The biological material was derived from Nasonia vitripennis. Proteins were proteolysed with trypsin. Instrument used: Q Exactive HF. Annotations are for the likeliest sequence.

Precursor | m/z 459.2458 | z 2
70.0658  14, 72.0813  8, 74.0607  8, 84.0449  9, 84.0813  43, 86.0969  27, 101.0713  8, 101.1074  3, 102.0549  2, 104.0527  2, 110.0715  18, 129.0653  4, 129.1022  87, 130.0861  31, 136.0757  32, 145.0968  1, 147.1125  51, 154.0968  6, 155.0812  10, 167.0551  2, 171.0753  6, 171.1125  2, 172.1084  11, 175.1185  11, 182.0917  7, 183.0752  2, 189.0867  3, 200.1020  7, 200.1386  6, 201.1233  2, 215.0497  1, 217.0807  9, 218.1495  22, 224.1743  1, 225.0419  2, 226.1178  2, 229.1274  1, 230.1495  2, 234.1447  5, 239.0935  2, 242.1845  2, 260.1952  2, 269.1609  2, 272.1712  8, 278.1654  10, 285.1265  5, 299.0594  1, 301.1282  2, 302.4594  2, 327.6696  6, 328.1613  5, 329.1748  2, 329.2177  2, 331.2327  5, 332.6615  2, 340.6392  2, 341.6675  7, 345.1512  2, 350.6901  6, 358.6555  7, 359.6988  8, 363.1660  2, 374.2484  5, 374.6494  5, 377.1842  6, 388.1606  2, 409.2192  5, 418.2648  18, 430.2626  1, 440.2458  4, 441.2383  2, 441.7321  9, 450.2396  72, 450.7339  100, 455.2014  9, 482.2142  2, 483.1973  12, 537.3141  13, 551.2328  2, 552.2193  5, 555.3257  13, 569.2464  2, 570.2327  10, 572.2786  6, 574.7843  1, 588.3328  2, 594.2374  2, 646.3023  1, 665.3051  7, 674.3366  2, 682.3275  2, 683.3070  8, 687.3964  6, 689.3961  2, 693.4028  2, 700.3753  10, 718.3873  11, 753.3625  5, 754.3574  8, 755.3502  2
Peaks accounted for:
ion	m/z
y1+	147.1125
y2+	218.1495
y3+	331.2327
y4+	418.2648
y5+	555.3257
y5++	278.1654
y6+	718.3873
y6++	359.6988
b2+	200.1020
b3+	363.1660
y1-H2O+	129.1022
y1-NH3+	130.0861
y2-H2O+	200.1386
y2-NH3+	201.1233
y5-H2O+	537.3141
y5-H2O++	269.1609
y6-H2O+	700.3753
y6-H2O++	350.6901
b2-H2O+	182.0917
b2-NH3+	183.0752
b3-H2O+	345.1512
b4-H2O+	482.2142
b4-NH3+	483.1973
b5-H2O+	569.2464
b5-NH3+	570.2327
b5-H2O++	285.1265
b6-H2O+	682.3275
b6-NH3+	683.3070
b6-H2O++	341.6675
b7-H2O+	753.3625
b7-NH3+	754.3574
b7-H2O++	377.1842
a1+	101.0713
a2+	172.1084
prec-H2O++	450.2396
prec-NH3++	450.7339
internal-YH	301.1282
internal-YHS	388.1606
internal-HSLA	409.2192
imm Q-NH3	84.0449
imm K-NH3	84.0813
imm L/I	86.0969
imm K	101.1074
imm H	110.0715
imm Y	136.0757
First choice: QAYHSLAK
Posterior probability: 99%
Could also be: nothing close
Modified residues: none; Formula: C41H64N12O12; Calculated mass: 916.4767 Da; Explained intensity: 76%; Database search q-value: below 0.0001; Source protein: TATA-binding protein interacting (TIP20) domain-containing protein (A0A7M7G789); Position in protein: 793-800; Precursor neutral mass: 916.477 Da